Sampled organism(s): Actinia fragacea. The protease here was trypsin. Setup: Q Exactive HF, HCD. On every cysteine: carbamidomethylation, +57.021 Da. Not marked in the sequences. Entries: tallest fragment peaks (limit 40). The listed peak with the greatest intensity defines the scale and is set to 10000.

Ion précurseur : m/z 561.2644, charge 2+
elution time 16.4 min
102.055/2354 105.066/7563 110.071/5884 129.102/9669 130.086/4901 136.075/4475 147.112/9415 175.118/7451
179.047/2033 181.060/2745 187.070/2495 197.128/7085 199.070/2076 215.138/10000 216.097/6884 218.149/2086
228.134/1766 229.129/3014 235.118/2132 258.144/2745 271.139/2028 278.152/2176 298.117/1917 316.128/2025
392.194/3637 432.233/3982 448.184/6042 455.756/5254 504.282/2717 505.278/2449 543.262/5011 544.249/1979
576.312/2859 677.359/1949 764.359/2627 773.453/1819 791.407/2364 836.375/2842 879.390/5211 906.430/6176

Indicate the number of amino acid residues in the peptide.
Peptide length = 10 residues.

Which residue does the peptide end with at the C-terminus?
Lysine, i.e. K.

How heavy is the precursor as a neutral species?
1120.514 Da = 2 × (m/z − 1.00728).

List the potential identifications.
1. SQDNTALNMK	confident

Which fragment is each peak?
129.102 [y1-H2O+], 130.086 [y1-NH3+], 147.112 [y1+], 199.070 [b2-NH3+], 216.097 [b2+], 278.152 [y2+], 392.194 [y3+], 505.278 [y4+], 576.312 [y5+], 677.359 [y6+], 791.407 [y7+], 906.430 [y8+]

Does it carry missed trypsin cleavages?
None were missed.

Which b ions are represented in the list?
b2.